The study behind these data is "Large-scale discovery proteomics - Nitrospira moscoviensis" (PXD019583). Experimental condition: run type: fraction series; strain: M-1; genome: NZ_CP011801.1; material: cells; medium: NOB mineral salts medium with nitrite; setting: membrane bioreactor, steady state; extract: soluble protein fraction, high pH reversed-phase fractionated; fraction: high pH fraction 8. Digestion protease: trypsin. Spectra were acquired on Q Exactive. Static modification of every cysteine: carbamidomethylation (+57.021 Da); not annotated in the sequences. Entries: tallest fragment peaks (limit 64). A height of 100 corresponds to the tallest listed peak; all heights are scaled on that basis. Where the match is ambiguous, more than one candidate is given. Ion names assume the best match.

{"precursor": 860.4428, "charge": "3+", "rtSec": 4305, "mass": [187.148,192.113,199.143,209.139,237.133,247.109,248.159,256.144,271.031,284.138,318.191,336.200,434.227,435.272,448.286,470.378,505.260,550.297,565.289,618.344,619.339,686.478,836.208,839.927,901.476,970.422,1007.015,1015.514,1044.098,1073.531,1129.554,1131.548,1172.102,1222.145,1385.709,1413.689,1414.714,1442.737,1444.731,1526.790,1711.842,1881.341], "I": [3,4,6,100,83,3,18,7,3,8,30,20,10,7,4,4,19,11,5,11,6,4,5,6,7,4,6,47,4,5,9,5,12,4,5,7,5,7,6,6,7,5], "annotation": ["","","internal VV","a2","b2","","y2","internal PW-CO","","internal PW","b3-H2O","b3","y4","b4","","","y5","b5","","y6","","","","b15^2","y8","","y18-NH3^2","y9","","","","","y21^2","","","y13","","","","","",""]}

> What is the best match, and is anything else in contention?
#1 HVVVDPSLYRPAETNPWLADATK [confident]

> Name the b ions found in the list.
b2, b3, b4, b5 and b15.

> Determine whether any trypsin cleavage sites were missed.
Count: 0.

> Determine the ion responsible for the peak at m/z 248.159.
You are looking at y2 at m/z 248.159, which corresponds to the last 2 residues (TK), charge 1+.

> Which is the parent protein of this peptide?
GDP-mannose 4,6-dehydratase (MUR, A0A0K2GG12), residues 278 to 300.